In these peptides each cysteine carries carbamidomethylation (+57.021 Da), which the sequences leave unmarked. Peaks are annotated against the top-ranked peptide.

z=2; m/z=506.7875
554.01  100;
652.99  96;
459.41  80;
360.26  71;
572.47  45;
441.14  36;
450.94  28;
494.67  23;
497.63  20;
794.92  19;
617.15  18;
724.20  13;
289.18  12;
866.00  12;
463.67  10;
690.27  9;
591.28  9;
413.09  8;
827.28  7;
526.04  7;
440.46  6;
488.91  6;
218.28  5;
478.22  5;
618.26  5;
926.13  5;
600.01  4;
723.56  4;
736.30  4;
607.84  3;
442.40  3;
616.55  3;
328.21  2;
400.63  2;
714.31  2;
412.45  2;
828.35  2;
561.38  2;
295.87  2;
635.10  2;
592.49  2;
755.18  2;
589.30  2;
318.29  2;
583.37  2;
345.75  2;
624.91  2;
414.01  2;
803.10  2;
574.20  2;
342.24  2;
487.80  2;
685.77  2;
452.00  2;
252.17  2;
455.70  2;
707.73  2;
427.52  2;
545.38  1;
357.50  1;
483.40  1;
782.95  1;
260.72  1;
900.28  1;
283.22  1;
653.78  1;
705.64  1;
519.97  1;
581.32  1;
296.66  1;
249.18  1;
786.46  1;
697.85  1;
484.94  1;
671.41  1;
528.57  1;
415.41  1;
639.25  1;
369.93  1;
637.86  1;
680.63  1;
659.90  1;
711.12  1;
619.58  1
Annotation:
m/z 218.28: y2+
m/z 289.18: y3+
m/z 328.21: b3+
m/z 360.26: y4+
m/z 413.09: a4+
m/z 441.14: b4+
m/z 459.41: y5+
m/z 497.63: prec-H2O++
m/z 554.01: b5+
m/z 572.47: y6+
m/z 724.20: b7+
Top candidate: (-17.03)-QTDLLVAAAK - 0.99
PTMs: cyclisation to pyroglutamate on the N-terminus; Formula: C45H77N11O15; Calculated mass: 1011.5601 Da; Precursor error: +0.4 ppm; Matched intensity: 52%; Backbone bonds with an ion: 6 of 9; Residues the ladder does not order: Q1-D3, A9-K10

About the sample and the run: Source species: Oryza sativa. Recorded for this sample: material: undifferentiated cultured cells; extract: tryptic digest; fraction: SCX fraction 2. Cleavage enzyme: trypsin. What were the spectra measured on? LTQ Orbitrap. The fragment scans are low resolution (about ±0.5 m/z).